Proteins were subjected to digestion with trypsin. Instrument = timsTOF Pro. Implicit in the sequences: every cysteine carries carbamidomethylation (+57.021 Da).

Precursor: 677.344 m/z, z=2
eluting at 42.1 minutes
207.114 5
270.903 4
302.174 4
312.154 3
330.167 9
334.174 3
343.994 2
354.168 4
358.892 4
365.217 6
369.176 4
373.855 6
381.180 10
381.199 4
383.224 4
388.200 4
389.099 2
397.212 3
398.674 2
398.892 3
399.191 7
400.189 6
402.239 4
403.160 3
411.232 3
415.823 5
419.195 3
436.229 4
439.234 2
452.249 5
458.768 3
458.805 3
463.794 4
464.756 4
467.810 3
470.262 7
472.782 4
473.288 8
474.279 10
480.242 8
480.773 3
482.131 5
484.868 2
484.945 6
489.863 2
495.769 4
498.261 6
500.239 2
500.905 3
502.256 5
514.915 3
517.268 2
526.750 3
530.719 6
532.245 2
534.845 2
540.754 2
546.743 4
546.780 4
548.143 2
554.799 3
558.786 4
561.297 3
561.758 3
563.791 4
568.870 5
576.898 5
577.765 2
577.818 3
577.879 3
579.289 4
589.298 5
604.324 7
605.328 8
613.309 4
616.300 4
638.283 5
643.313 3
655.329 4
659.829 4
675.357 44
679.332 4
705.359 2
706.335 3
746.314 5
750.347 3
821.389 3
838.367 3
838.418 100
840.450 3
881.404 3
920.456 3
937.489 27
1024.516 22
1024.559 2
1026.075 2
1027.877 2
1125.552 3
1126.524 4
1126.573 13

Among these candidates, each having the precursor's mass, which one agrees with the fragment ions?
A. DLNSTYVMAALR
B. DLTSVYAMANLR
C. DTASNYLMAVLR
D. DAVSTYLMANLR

B, peptide DLTSVYAMANLR.

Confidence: high
Assignments: 838.42 = y7; 675.36 = y6; 937.49 = y8; 1024.52 = y9; 330.17 = b3; 473.29 = y4; 399.19 = b4-H2O; 604.32 = y5; 498.26 = b5-H2O; 679.33 = b6; 302.17 = a3; 402.24 = y3; 1125.55 = y10; 821.39 = y7-NH3; 881.40 = b8; 312.15 = b3-H2O; 334.17 = int. VYA; 920.46 = y8-NH3